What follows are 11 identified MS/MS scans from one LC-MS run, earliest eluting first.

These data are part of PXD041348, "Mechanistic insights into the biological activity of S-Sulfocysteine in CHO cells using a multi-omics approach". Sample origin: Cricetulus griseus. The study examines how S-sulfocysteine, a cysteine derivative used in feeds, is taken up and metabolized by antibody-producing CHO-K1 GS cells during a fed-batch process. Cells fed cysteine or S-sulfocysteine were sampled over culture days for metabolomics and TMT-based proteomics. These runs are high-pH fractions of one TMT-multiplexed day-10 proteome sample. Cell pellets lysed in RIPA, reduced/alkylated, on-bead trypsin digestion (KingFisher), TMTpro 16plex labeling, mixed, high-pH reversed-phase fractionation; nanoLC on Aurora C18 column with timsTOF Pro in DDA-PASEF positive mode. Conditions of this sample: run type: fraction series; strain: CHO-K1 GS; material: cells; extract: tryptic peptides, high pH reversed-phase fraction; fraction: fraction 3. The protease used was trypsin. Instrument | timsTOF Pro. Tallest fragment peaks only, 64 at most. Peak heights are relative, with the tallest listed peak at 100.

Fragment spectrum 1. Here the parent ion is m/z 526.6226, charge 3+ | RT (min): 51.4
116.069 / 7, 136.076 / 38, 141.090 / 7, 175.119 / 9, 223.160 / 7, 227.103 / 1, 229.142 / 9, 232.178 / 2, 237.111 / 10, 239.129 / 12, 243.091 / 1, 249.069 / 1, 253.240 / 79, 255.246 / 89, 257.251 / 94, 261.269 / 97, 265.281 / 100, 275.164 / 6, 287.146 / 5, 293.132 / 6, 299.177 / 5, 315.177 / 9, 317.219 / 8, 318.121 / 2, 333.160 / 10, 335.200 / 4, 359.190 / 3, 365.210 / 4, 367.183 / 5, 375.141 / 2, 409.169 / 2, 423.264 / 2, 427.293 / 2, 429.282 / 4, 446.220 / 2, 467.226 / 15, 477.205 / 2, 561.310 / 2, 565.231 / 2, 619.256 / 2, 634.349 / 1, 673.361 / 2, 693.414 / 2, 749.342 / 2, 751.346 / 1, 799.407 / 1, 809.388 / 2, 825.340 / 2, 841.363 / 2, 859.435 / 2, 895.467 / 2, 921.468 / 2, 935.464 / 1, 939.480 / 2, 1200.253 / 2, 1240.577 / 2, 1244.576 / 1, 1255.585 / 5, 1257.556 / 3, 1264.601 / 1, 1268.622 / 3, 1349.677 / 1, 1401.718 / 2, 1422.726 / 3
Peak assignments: 136.076 = Y immonium; 175.119 = y1; 467.226 = y3; 565.231 = y4-17; 841.363 = y6
Rank 1: (+304.21)-K(+304.21)QMDYER (85%)
Residues whose order the peaks leave open: Q2-D4, Y5-E6

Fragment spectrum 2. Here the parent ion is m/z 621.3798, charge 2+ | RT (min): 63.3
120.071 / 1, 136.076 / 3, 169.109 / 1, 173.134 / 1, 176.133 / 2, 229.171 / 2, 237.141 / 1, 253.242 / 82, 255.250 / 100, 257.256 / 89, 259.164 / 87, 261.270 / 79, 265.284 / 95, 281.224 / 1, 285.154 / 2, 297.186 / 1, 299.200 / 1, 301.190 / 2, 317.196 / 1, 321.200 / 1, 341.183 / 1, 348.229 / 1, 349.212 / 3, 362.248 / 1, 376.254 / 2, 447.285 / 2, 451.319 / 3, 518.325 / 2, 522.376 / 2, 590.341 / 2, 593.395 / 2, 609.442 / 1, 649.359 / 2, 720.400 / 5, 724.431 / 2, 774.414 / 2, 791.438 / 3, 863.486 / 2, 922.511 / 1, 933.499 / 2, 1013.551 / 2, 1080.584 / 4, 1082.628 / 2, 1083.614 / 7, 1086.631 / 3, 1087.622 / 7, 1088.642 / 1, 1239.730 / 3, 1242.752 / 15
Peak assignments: 376.254 = b1; 447.285 = b2; 451.319 = y1; 518.325 = b3; 593.395 = y3; 649.359 = b4; 720.400 = b5; 724.431 = y4; 791.438 = b6
Rank 1: (+304.21)-AAAMAAK(+304.21) (90%)
Residues whose order the peaks leave open: none

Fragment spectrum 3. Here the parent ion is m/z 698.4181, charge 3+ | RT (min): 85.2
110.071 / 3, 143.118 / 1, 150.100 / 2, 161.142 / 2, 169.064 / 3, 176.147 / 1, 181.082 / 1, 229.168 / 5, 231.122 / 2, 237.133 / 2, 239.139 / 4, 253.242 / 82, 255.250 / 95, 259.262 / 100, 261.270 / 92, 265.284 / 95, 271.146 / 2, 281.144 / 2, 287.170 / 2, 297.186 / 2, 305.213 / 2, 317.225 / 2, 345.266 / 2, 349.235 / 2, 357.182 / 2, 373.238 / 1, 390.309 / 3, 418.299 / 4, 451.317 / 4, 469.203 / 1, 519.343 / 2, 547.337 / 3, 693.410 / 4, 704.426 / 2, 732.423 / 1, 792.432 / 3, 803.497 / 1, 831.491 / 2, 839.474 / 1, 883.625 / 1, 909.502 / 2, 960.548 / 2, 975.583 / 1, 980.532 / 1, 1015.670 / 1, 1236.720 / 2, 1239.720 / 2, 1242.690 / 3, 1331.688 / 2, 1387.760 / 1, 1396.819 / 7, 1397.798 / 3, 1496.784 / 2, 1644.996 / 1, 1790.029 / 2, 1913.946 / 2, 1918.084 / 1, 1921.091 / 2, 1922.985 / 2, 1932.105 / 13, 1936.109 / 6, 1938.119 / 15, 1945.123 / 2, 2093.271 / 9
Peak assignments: 305.213 = tag ion; 390.309 = a1; 418.299 = b1; 451.317 = y1; 519.343 = a2; 547.337 = b2; 704.426 = a4; 732.423 = b4; 803.497 = a5; 831.491 = b5; 883.625 = y2
Rank 1: (+304.21)-LEGQVESYK(+304.21)K(+304.21) (90%)
Residues whose order the peaks leave open: G3-Q4, E6-Y8

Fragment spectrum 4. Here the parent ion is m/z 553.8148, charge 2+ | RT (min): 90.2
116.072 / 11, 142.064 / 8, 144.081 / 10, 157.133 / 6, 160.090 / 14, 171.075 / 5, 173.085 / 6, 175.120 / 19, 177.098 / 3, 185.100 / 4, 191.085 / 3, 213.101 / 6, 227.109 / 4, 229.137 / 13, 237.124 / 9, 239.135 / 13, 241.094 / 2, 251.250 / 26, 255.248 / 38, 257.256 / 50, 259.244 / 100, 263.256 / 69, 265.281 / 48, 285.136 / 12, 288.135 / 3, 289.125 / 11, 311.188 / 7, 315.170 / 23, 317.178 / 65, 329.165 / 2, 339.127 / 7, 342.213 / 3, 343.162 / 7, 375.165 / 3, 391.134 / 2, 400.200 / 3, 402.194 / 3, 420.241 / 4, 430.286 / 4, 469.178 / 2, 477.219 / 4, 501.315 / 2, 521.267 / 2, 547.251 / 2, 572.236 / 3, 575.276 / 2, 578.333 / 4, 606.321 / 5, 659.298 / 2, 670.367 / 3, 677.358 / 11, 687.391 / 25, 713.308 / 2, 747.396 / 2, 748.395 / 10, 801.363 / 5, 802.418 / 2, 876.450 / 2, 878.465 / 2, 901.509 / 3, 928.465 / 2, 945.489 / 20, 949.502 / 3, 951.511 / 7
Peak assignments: 175.120 = y1; 342.213 = y3-17; 420.241 = b1; 501.315 = y5; 606.321 = b2; 670.367 = y6-17; 677.358 = b3; 687.391 = y6; 748.395 = b4
Rank 1: (+304.21)-DWAAAIR (90%)
Residues whose order the peaks leave open: A5-I6

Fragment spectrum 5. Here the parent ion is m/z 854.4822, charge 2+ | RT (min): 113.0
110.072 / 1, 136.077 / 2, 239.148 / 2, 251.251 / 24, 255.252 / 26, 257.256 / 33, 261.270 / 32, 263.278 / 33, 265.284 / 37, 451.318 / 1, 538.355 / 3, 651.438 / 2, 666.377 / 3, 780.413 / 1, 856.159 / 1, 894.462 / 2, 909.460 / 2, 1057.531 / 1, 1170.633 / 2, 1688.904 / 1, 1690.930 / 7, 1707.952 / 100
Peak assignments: 136.077 = Y immonium; 451.318 = y1; 538.355 = y2; 651.438 = y3; 666.377 = b3; 780.413 = b4; 894.462 = b5; 1057.531 = b6; 1170.633 = b7; 1707.952 = p
Rank 1: (+304.21)-DFVNNYLSK(+304.21) (90%)
Residues whose order the peaks leave open: D1-V3

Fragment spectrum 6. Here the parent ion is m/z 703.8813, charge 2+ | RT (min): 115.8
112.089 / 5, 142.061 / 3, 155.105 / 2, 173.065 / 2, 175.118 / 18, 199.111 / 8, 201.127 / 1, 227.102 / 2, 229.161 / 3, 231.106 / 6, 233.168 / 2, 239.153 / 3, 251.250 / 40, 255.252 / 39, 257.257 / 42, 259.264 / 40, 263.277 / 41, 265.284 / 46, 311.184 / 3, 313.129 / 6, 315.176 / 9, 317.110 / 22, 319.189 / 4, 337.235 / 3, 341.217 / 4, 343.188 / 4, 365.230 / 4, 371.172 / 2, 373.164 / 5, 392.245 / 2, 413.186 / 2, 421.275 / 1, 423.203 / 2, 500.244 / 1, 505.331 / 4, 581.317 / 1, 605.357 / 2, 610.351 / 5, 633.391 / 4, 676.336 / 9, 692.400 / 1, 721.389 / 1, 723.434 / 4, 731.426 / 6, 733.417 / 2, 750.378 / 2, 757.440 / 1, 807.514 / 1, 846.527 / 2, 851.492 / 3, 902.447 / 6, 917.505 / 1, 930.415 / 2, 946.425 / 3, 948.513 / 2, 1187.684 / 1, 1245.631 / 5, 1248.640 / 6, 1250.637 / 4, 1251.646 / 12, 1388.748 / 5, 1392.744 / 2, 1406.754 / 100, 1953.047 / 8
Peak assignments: 175.118 = y1; 392.245 = b1; 505.331 = b2; 676.336 = y5; 731.426 = b4; 902.447 = y7; 917.505 = b5; 1406.754 = p
Rank 1: (+304.21)-SLPEWLSDR (90%)
Residues whose order the peaks leave open: P3-E4, L6-D8
Likely also present: (+304.21)-FSALQQALPTENTDNR/3 at m/z 703.70, with 610.351 = b3; 723.434 = b4; 851.492 = b5; 946.425 = y8

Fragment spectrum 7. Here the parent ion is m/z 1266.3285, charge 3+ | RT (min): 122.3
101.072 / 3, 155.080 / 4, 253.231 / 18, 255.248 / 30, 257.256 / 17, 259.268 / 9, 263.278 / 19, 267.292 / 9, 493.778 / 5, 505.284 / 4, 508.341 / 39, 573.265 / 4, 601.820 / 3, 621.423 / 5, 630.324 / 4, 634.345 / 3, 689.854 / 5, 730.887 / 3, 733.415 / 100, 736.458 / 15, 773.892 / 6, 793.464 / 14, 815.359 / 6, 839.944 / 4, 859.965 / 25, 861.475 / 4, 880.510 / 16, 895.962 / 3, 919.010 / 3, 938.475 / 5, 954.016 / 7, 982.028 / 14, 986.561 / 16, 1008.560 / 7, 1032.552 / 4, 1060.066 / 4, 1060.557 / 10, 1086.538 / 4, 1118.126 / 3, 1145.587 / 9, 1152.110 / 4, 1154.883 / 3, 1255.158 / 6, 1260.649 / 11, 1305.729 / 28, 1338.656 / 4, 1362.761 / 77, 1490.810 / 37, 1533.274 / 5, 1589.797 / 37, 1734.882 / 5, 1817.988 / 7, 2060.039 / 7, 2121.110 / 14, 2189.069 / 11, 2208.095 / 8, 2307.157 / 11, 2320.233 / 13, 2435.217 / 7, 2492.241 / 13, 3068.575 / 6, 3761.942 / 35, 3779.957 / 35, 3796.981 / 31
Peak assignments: 101.072 = Q immonium; 155.080 = internal PG; 508.341 = y2; 621.423 = y3; 634.345 = b4; 733.415 = b5; 736.458 = y4; 793.464 = y5; 859.965 = y14(2+); 880.510 = y6; 986.561 = b8; 1008.560 = y7; 1060.557 = y19(2+); 1152.110 = y21-17(2+); 1260.649 = p-17(3+); 1305.729 = y10; 1362.761 = y11; 1490.810 = y12; 1734.882 = b16; 1817.988 = y15; 2208.095 = b21; 2307.157 = b22; 2320.233 = y21; 2435.217 = b23; 2492.241 = b24; 3796.981 = p
Rank 1: (+304.21)-GGSQVPGVDTSSTSLGTGSVEVQGPSLQSGDIGK(+304.21) (99%)
Residues whose order the peaks leave open: G1-Q4, P6-V8, D9-T13, S14-L15, T17-S19, P25-L27, G33-K34

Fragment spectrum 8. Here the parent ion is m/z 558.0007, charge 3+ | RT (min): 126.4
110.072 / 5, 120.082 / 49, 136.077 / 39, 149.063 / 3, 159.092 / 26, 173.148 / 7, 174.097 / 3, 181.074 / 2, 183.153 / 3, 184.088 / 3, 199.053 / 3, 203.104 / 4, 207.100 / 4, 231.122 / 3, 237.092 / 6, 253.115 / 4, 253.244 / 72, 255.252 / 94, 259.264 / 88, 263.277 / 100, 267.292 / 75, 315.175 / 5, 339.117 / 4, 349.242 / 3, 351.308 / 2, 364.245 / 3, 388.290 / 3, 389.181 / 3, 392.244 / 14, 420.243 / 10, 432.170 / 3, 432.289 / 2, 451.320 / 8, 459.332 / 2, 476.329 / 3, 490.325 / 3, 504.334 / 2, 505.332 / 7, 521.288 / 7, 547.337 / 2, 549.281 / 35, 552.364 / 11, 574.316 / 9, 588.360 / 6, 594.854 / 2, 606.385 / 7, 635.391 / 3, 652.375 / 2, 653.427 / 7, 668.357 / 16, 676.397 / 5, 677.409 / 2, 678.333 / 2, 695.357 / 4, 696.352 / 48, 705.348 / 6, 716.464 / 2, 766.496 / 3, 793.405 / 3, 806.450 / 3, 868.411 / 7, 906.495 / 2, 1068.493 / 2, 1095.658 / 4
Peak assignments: 120.082 = F immonium; 392.244 = a1; 420.243 = b1; 451.320 = y1; 521.288 = a2; 549.281 = b2; 552.364 = y2; 653.427 = y3; 668.357 = a3; 678.333 = b3-18; 696.352 = b3; 766.496 = y4; 793.405 = b4; 906.495 = b5
Rank 1: (+304.21)-DEFPLLTTK(+304.21) (99%)
Residues whose order the peaks leave open: none

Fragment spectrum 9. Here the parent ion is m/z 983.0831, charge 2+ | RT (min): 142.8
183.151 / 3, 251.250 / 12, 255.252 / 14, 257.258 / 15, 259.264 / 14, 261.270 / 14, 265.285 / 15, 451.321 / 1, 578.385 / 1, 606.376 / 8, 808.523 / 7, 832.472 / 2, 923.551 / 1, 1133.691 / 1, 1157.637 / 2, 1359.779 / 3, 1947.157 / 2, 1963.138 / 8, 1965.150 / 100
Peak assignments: 451.321 = y1; 578.385 = a3; 606.376 = b3; 808.523 = y4; 832.472 = b5; 923.551 = y5; 1133.691 = y7; 1157.637 = b8; 1359.779 = y9; 1965.150 = p
Rank 1: (+304.21)-TSIPEPIDPLFK(+304.21) (90%)
Residues whose order the peaks leave open: T1-I3, P4-E5, P6-I7, P9-F11

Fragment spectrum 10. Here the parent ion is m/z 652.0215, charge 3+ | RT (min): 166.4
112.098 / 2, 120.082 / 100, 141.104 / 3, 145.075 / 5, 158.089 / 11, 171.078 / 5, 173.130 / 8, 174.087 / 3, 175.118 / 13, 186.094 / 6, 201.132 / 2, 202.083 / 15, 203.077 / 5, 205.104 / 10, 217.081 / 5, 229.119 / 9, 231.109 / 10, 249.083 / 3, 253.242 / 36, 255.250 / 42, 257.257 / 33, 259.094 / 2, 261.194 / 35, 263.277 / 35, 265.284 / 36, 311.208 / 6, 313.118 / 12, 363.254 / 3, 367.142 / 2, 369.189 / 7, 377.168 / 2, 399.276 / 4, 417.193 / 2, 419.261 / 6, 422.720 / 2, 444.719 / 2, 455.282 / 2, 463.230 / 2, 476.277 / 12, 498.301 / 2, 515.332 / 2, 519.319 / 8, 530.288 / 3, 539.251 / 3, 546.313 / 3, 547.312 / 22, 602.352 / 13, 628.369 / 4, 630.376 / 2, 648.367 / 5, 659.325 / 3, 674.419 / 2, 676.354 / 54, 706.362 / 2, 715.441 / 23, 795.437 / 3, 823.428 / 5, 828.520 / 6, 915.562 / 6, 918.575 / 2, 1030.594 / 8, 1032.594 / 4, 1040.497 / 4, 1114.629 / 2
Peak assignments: 120.082 = F immonium; 174.087 = internal SN-28; 175.118 = y1; 202.083 = internal SN; 217.081 = internal TD; 417.193 = internal TDSL; 419.261 = b1; 476.277 = b2; 498.301 = y4-17; 515.332 = y4; 519.319 = a3; 530.288 = b3-17; 547.312 = b3; 602.352 = y5; 659.325 = b4-17; 676.354 = b4; 715.441 = y6; 823.428 = b5; 828.520 = y7; 915.562 = y8; 1030.594 = y9; 1114.629 = y10-17
Rank 1: (+304.21)-NGAEFTDSLISNLLR (99%)
Residues whose order the peaks leave open: N12-L14

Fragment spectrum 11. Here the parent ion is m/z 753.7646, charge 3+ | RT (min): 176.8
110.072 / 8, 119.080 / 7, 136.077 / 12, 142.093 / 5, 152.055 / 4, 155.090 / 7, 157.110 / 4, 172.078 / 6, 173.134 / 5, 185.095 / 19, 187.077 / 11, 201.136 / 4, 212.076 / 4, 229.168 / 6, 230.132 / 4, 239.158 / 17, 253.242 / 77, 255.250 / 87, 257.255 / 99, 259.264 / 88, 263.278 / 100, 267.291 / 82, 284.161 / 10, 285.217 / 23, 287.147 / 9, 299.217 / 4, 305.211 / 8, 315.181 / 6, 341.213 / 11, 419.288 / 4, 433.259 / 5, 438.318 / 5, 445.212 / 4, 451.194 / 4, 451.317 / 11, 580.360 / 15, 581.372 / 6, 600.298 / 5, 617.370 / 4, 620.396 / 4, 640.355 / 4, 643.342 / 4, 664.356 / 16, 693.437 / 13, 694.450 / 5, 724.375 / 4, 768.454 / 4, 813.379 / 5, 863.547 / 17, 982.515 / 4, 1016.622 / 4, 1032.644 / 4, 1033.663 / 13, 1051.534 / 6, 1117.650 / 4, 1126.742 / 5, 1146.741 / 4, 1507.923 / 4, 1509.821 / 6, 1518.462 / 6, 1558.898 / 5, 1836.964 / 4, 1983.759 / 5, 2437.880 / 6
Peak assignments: 185.095 = b2; 284.161 = b3; 305.211 = tag ion; 451.317 = y1; 580.360 = y2; 693.437 = y3; 863.547 = y5; 982.515 = b10; 1016.622 = y7-17; 1033.663 = y7; 1146.741 = y8
Rank 1: (+42.01)-AAVVAADTQLMLGIGLIEK(+304.21) (90%)
Residues whose order the peaks leave open: A1-A2, V4-L10, G13-I14, G15-L16